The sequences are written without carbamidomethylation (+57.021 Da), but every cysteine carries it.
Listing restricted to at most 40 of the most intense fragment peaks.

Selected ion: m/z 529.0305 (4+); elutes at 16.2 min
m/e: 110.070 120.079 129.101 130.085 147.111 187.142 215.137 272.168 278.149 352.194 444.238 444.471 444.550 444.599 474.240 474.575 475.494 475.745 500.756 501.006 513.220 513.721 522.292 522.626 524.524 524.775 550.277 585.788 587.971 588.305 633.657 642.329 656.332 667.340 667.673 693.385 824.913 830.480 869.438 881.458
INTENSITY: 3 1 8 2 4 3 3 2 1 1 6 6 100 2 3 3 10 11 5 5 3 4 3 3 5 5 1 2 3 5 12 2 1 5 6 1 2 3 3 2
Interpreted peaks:
* 633.657 = y_15 3+
* 475.745 = y_15 4+ isotope
* 475.494 = y_15 4+
* 129.101 = y_1-H2O
* 667.673 = y_16 3+ isotope
* 500.756 = y_16 4+
* 501.006 = y_16 4+ isotope
* 524.775 = p-NH3 4+
* 524.524 = p-H2O 4+
* 667.340 = y_16 3+
* 588.305 = y_14 3+ isotope
* 147.111 = y_1
* 587.971 = y_14 3+
* 187.142 = a_2
* 474.575 = y_11 3+ isotope
* 474.240 = y_11 3+
* 215.137 = b_2
* 110.070 = H immonium
* 642.329 = y_10 2+
* 130.085 = y_1-NH3
* 585.788 = y_9 2+
* 881.458 = y_14 2+
* 824.913 = y_13 2+
* 352.194 = b_3
* 656.332 = y_5
* 550.277 = y_13 3+
* 278.149 = y_2
* 693.385 = b_6
Ranked matches:
1) LTHLIDHLKEQEKSYMK | 90%
Formula: C94H153N25O28S; Monoisotopic mass: 2112.1038 Da; Precursor error: -5.1 ppm; Bonds covered: 10 of 16; Neutral mass: 2112.093 Da; Order not shown by the fragments: I5-D6, K9-E12, K13-Y15

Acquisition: The sample was prepared from Homo sapiens. The sample: clinical group: histologically normal; time: fetal; material: ovary; extract: basic reversed-phase peptide fractionation; method: basic reversed-phase fractionation, LTQ Orbitrap Velos; fraction: 02. Digestion enzyme: trypsin. Ion dissociation was performed by HCD.